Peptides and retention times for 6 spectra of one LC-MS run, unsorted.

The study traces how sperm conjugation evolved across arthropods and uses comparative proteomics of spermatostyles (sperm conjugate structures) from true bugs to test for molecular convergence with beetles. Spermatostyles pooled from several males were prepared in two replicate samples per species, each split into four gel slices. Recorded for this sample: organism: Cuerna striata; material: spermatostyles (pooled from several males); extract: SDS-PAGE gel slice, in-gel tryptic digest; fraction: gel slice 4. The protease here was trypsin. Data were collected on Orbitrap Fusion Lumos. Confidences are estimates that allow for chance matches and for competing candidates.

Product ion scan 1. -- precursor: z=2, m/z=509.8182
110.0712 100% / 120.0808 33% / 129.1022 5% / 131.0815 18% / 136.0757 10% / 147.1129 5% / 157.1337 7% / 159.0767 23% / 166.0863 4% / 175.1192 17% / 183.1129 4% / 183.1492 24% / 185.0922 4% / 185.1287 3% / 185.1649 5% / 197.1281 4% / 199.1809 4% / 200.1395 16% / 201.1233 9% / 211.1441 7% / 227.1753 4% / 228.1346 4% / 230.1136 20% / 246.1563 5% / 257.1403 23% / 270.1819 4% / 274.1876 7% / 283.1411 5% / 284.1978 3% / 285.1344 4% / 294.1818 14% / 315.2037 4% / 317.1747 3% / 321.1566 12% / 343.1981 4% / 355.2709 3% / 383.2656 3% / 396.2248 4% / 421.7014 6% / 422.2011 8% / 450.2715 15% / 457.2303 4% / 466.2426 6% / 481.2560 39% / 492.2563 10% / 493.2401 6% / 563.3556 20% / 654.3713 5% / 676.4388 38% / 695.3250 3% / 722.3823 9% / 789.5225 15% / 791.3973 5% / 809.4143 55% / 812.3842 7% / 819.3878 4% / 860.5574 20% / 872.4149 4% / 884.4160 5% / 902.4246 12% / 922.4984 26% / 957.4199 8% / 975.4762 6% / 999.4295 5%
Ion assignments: {"imm F": 120.0808, "y1-H2O": 129.1022, "a2": 131.0815, "y1": 147.1129, "b2": 159.0767, "b3": 230.1136, "int(LGV)": 270.1819, "int(LLG)": 284.1978, "y2": 294.1818, "a4": 315.2037, "b4": 343.1981, "int(LLGV)": 383.2656, "y4": 450.2715, "y5": 563.3556, "y6": 676.4388, "y7": 789.5225, "y8": 860.5574}
Best candidate: SAAILLGVFK [99%]
Elution time: 91.3 minutes

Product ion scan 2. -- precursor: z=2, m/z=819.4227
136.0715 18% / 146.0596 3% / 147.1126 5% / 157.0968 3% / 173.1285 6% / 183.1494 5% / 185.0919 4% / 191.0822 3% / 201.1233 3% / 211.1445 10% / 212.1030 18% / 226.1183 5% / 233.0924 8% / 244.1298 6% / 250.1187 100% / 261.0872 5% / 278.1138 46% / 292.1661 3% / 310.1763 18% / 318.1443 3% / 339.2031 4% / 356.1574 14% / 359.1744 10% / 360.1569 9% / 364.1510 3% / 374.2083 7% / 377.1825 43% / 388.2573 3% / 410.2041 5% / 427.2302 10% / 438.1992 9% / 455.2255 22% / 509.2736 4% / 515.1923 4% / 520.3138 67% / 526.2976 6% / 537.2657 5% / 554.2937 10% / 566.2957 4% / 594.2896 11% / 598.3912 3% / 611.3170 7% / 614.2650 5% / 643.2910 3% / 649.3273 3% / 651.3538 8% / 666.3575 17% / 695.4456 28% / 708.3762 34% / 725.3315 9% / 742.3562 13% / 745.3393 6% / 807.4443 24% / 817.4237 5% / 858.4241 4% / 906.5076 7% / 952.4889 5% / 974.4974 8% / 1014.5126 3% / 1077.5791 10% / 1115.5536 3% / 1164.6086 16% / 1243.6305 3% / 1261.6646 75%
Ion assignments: {"y1": 147.1126, "int(VG)": 157.0968, "int(PL-CO)": 183.1494, "int(PS)": 185.0919, "int(PL)": 211.1445, "a2": 250.1187, "b2-NH3": 261.0872, "b2": 278.1138, "y2-H2O": 292.1661, "y2": 310.1763, "int(PSGN)": 356.1574, "b3-H2O": 359.1744, "b3-NH3": 360.1569, "int(PLY)": 374.2083, "b3": 377.1825, "int(PSGNV)": 455.2255, "y4": 520.3138, "int(PSGNVV)": 554.2937, "y5": 651.3538, "y6": 708.3762, "y7": 807.4443, "y8": 906.5076, "y10": 1077.5791, "y11": 1164.6086, "y12": 1261.6646}
Best candidate: NYVPSGNVVGMPLYK [99%]
Elution time: 80.3 minutes

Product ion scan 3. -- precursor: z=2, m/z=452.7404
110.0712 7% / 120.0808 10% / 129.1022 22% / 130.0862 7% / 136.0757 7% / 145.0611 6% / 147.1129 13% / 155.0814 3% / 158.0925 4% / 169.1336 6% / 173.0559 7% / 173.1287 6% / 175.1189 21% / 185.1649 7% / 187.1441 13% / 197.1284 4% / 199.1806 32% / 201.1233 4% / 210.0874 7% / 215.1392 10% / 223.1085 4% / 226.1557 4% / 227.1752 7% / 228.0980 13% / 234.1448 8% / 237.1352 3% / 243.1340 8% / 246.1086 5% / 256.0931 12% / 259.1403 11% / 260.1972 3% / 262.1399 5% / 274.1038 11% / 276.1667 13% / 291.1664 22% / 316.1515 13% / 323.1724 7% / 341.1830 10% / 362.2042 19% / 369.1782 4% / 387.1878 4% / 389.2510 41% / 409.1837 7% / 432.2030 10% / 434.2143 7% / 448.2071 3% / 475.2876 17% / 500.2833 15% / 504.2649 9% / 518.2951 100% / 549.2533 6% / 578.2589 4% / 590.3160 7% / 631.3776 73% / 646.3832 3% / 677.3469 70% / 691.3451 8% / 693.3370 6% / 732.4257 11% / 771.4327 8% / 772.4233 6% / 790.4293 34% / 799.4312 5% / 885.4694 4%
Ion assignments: {"a2": 145.0611, "y1-NH3": 158.0925, "b2": 173.0559, "y1": 175.1189, "int(TL-CO)": 187.1441, "int(TL-H2O)": 197.1284, "int(TL)": 215.1392, "int(LE)": 243.1340, "a3": 246.1086, "b3-H2O": 256.0931, "y2-NH3": 259.1403, "b3": 274.1038, "y2": 276.1667, "b4-H2O": 369.1782, "b4": 387.1878, "y3": 389.2510, "y4-H2O": 500.2833, "y4": 518.2951, "y5": 631.3776, "y6": 732.4257, "y7-H2O": 771.4327, "y7-NH3": 772.4233}
Best candidate: N(deam)GTLEITR [95%]
Elution time: 50.0 minutes

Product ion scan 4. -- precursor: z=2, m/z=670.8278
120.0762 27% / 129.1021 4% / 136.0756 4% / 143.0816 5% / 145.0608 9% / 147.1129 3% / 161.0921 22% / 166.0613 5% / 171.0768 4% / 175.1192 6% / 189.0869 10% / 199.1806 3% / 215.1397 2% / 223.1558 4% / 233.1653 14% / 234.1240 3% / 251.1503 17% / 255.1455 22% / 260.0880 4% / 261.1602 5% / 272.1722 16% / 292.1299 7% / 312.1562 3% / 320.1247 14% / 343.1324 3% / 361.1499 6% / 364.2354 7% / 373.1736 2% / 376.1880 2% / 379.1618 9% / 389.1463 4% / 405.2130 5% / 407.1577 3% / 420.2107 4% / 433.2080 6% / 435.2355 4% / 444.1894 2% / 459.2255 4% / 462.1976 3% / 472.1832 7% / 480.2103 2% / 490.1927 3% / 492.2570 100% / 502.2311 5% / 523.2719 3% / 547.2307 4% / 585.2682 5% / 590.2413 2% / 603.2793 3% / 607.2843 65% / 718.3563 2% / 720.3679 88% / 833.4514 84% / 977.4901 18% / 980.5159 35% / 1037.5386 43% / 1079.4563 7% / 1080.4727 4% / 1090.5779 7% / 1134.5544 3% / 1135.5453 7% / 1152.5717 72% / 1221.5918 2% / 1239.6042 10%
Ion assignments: {"imm Y": 136.0756, "a2": 161.0921, "b2-H2O": 171.0768, "y1": 175.1192, "b2": 189.0869, "int(FL-CO)": 233.1653, "y2-NH3": 255.1455, "int(SN(deam)G)": 260.0880, "int(FL)": 261.1602, "y2": 272.1722, "int(N(deam)GF)": 320.1247, "int(SN(deam)GF)": 407.1577, "int(N(deam)GFL)": 433.2080, "y3": 435.2355, "b5-H2O": 490.1927, "y4": 492.2570, "b6-H2O": 603.2793, "y5": 607.2843, "y6": 720.3679, "y7": 833.4514, "y8": 980.5159, "y9": 1037.5386, "y10-H2O": 1134.5544, "y10-NH3": 1135.5453, "y10": 1152.5717, "y11-H2O": 1221.5918, "y11": 1239.6042}
Best candidate: TSN(deam)GFLIDGYPR [99%]
Elution time: 79.8 minutes

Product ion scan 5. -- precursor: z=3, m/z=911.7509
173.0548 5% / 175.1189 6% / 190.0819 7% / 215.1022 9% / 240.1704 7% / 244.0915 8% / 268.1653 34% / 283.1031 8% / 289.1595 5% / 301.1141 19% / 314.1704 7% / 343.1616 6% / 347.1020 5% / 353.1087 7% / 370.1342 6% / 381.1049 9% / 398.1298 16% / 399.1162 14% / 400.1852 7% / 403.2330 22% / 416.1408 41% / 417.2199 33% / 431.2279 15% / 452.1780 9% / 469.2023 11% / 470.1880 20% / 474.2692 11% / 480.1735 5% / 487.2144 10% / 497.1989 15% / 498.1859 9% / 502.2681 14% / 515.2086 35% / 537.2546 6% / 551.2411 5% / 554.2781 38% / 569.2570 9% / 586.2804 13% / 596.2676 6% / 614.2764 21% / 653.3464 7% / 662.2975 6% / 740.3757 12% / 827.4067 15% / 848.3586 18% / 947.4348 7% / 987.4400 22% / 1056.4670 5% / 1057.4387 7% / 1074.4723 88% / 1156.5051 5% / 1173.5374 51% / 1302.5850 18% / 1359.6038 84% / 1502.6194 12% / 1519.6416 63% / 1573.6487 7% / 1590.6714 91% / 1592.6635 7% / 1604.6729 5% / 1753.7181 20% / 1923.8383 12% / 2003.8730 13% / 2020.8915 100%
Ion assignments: {"b2": 173.0548, "y1": 175.1189, "int(DV)": 215.1022, "int(QD)": 244.0915, "int(PGL)": 268.1653, "b3-H2O": 283.1031, "y2": 289.1595, "b3": 301.1141, "int(DVV)": 314.1704, "int(QDV)": 343.1616, "int(C(cam)GE)": 347.1020, "b4-H2O": 398.1298, "b4-NH3": 399.1162, "b4": 416.1408, "y4": 417.2199, "int(PGLY)": 431.2279, "a5": 487.2144, "b5-H2O": 497.1989, "b5-NH3": 498.1859, "int(PGLYA)": 502.2681, "b5": 515.2086, "y5-NH3": 537.2546, "y5": 554.2781, "a6": 586.2804, "b6-H2O": 596.2676, "b6": 614.2764, "y6": 653.3464, "int(PGLYAC(cam))": 662.2975, "y7": 740.3757, "y8": 827.4067, "y9": 987.4400, "y10-H2O": 1056.4670, "y10-NH3": 1057.4387, "y10": 1074.4723, "y11-NH3": 1156.5051, "y11": 1173.5374, "y12": 1302.5850, "y13": 1359.6038, "y14-NH3": 1502.6194, "y14": 1519.6416, "y15-NH3": 1573.6487, "y15": 1590.6714, "y18": 1923.8383, "y19-NH3": 2003.8730, "y19": 2020.8915}
Best candidate: N(deam)GQDVVVPGLYAC(cam)GEVSC(cam)SSVHGANR [85%]; anything else [15%]
Elution time: 78.4 minutes

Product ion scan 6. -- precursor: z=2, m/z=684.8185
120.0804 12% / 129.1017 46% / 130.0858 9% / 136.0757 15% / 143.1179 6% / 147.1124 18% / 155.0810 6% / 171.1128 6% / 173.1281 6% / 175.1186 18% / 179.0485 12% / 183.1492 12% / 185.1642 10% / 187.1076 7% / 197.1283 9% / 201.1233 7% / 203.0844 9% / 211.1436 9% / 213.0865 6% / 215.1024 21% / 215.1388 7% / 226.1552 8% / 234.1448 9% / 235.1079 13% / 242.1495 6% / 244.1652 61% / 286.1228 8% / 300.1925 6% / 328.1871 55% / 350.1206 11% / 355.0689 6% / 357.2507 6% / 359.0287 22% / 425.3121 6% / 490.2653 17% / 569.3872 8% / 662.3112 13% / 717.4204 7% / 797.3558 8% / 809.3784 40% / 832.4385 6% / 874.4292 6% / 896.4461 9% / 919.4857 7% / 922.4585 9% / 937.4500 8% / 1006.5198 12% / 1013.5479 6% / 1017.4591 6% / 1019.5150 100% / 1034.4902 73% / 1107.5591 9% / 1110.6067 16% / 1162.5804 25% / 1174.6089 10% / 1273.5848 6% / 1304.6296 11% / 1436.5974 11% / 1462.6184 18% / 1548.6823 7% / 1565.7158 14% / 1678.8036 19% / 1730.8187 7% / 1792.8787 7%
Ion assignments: {"imm F": 120.0804, "y1": 175.1186, "b2": 203.0844, "b3-CH4SO": 286.1228, "b3": 350.1206, "y4": 490.2653, "y6": 662.3112, "y7": 809.3784, "y8": 922.4585, "y9": 1019.5150}
Best candidate: MAM(ox)PIFGDSIDR [95%]
Elution time: 72.7 minutes